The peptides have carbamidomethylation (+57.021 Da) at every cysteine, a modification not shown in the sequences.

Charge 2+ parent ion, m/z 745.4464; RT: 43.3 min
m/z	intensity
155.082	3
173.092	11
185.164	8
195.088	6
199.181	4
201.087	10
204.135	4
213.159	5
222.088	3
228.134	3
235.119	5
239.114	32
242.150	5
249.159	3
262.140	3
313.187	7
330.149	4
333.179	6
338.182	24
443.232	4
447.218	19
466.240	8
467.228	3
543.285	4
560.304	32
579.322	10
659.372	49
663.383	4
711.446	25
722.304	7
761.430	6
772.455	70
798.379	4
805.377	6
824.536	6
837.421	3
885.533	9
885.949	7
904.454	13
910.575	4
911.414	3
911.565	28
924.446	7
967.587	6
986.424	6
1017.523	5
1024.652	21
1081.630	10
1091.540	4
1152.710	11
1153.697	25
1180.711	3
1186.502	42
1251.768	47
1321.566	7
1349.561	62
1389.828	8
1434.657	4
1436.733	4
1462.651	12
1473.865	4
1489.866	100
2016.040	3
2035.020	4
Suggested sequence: THVQLSLPVLQVR
Certainty: near certain, 99%
Modified residues: none; Calculated mass: 1488.8776 Da; Precursor error: +0.4 ppm; Intensity explained: 25%
Ion assignments: y6 at 711.446, y7 at 824.536, y8 at 911.565, y9 at 1024.652, y10 at 1152.710, y11 at 1251.768, b2 at 239.114, b3 at 338.182, b4 at 466.240, b5 at 579.322, b7-H2O at 761.430
Likely co-fragmented peptide: AEYTPHVDTGDYIIVLNADK/3 at m/z 745.37, with b2 at 201.087, y2 at 262.140, y3 at 333.179, y4 at 447.218, y5 at 560.304, y6 at 659.372, y7 at 772.455, b7 at 798.379, y8 at 885.533, b11 at 1186.502, b12 at 1349.561, y13 at 1436.733, b13 at 1462.651

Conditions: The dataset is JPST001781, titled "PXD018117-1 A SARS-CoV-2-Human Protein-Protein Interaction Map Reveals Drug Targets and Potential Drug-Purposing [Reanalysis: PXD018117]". Proteins were subjected to digestion with trypsin. Spectrometer: Q Exactive Plus.